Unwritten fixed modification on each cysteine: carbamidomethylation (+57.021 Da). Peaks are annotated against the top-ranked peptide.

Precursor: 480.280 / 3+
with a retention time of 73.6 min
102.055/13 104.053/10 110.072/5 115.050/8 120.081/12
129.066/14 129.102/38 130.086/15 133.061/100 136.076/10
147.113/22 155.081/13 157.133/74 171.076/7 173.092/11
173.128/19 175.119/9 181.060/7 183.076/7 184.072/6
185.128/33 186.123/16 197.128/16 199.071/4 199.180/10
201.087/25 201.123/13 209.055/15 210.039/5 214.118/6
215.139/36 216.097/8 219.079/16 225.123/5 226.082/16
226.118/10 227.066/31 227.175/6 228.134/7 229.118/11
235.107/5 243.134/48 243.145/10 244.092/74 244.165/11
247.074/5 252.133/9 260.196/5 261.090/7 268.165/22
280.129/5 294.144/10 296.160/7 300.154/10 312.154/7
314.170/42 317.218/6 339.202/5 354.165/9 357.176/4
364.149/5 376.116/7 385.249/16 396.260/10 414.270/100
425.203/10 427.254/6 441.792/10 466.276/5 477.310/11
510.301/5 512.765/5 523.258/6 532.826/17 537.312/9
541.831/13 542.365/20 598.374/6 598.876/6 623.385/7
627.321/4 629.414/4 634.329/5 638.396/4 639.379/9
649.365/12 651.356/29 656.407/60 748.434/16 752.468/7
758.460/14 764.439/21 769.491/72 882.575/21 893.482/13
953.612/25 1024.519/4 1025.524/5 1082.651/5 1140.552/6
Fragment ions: 147.113 = y1 +K, 260.196 = y2 +L, 317.218 = y3 +G, 414.270 = y4 +P, 542.365 = y5 +K, 656.407 = y6 +N, 769.491 = y7 +L, 385.249 = y7^2+, 882.575 = y8 +I, 441.792 = y8^2+, 953.612 = y9 +A, 477.310 = y9^2+, 1082.651 = y10 +E, 541.831 = y10^2+, 598.374 = y11^2+ +I, 244.092 = b2 +DQ, 357.176 = b3 +I, 129.102 = y1-H2O, 130.086 = y1-NH3, 396.260 = y4-H2O, 639.379 = y6-NH3, 752.468 = y7-NH3, 532.826 = y10-H2O^2+, 226.082 = b2-H2O, 227.066 = b2-NH3, 216.097 = a2, 268.165 = internal-PGL, 296.160 = internal-IEA-H2O, 314.170 = internal-IEA, 427.254 = internal-IEAI, 102.055 = Imm-E, 598.876 = y11^2+ isotope
Hits:
* DQIEAILNKPGLK, probability 0.99
Modifications: none | Chemical formula: C64H111N17O20 | Matched intensity: 45% | Backbone bonds with an ion: 11 of 12 | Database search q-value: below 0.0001 | Protein match: aldose reductase (LOC127359132, A0A8C4I0I2) | Neutral mass: 1437.818 Da
Probably mixed in: LALDMEINAYRK (3+, m/z 479.59): 185.128 = b2, 466.276 = y3, 537.312 = y4, 651.356 = y5, 764.439 = y6, 893.482 = y7, 1024.519 = y8

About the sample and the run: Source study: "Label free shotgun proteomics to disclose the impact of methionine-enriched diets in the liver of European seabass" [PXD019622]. Taxonomy: Dicentrarchus labrax. The sample: material: liver; time: 85 days of feeding. The protein sample was treated with trypsin for digestion. The instrument used was Q Exactive.